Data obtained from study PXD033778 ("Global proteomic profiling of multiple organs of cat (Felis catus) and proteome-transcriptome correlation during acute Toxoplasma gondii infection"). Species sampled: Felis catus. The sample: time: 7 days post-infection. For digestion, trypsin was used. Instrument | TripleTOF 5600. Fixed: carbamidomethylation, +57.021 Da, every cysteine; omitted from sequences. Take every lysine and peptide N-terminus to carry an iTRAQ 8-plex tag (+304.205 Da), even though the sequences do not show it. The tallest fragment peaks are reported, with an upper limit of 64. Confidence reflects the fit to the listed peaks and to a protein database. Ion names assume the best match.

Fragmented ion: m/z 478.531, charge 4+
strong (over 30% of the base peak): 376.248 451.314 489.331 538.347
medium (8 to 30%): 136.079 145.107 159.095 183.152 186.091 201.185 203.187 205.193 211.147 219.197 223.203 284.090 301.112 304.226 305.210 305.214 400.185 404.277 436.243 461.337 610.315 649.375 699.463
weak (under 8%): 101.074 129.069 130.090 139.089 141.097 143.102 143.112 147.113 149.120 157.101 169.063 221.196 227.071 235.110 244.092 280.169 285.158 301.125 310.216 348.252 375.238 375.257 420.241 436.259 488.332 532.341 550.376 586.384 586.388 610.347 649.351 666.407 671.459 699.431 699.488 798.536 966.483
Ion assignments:
244.092 internal QD
301.112 internal GQD
305.210 tag ion
348.252 a1
376.248 b1
451.314 y1
461.337 a2
489.331 b2
538.347 y2
586.388 b3
610.315 internal PIVGQD
649.375 y3-NH3
666.407 y3
699.463 b4
798.536 b5
Peptide candidates:
1. ALPIVGQDFQSK - very strong
Calculated monoisotopic mass: 1910.1087 Da; Share of listed intensity explained: 51%; Protein match: Microsomal triglyceride transfer protein large subunit (MTTP, A0ABI7ZNJ9); Protein's organism: Felis catus; Measured neutral mass: 1910.095 Da; Order taken from the database: G6-F9